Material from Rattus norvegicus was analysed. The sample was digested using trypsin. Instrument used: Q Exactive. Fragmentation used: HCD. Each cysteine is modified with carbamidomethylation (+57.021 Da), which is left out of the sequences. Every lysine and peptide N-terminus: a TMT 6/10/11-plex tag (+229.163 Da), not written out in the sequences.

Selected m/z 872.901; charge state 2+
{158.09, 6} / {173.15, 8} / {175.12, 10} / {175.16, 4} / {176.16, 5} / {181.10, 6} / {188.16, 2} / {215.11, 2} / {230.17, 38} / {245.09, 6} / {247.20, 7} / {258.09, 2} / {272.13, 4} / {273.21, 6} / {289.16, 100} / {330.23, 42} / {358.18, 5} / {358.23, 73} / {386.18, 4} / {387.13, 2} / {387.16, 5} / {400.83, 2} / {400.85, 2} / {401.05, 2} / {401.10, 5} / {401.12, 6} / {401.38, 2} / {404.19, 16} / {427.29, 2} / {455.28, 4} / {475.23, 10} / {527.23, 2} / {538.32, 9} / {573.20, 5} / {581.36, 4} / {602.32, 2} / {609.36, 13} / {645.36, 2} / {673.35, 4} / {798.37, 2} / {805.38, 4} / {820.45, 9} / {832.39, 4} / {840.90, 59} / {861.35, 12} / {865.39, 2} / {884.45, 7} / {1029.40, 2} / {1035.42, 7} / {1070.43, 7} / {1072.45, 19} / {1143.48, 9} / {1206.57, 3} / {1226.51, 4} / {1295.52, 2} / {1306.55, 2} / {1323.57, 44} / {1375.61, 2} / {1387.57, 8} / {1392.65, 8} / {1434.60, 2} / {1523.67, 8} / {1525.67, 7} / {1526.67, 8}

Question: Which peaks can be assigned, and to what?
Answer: 158.09 (y_1-NH3+), 175.12 (y_1+), 215.11 (y_2-NH3+), 230.17 (cleaved tag), 245.09 (int PM(ox)), 258.09 (int PC), 272.13 (y_3-NH3+), 289.16 (y_3+), 330.23 (a_1+), 358.23 (b_1+), 386.18 (y_4-H2O+), 387.13 (int PCE), 387.16 (y_4-NH3+), 404.19 (y_4+), 427.29 (a_2+), 455.28 (b_2+), 475.23 (y_5+), 527.23 (int PM(ox)APN), 538.32 (b_3-CH4SO+), 573.20 (int PCEAN(deam)), 602.32 (b_3+), 609.36 (b_4-CH4SO+), 645.36 (a_4+), 673.35 (b_4+), 820.45 (b_6-CH4SO+), 840.90 (precursor-CH4SO++), 861.35 (y_8+), 884.45 (b_6+), 1072.45 (y_10+), 1143.48 (y_11+), 1206.57 (b_9-CH4SO+), 1323.57 (y_13-CH4SO+), 1387.57 (y_13+)

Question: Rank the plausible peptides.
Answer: QPM(ox)APNPCEAN(deam)GGR
Conf.: 0.99

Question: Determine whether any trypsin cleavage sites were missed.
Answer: Zero.